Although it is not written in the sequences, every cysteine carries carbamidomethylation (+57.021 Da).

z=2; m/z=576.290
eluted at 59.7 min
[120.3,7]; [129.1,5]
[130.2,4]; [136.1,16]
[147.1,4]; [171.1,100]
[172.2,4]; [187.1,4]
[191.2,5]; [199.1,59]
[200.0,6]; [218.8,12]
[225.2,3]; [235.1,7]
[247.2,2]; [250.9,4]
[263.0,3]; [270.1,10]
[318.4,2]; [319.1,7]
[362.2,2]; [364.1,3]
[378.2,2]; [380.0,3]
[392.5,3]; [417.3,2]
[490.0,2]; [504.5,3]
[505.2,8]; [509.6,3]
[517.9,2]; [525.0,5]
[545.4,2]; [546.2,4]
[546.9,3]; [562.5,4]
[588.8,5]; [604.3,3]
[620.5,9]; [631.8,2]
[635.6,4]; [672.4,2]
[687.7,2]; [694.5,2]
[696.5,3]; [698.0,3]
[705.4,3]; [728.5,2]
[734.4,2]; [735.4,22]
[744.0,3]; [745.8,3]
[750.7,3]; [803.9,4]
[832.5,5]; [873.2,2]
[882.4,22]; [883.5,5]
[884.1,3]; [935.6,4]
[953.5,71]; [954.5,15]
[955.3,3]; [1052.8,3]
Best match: VVAFDDWTAK [very strong, 99%]
Modifications: none; Calculated monoisotopic mass: 1150.5659 Da; Bonds covered: 7 of 9
Explained peaks: y1-H2O = 129.1 | y1 = 147.1 | a2 = 171.1 | b2 = 199.1 | b3 = 270.1 | y3 = 319.1 | b4 = 417.3 | y4 = 505.2 | y5 = 620.5 | y6 = 735.4 | y7 = 882.4 | y7 M+1 = 883.5 | y8 = 953.5 | y8 M+1 = 954.5

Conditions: The sample material stems from Methylorubrum extorquens PA1. The sample: strain: PA1; material: bacterial cells. Cleaved with trypsin. The instrument in this experiment was Orbitrap Fusion; ions were fragmented by HCD. Fragment m/z values are accurate only to about 0.5.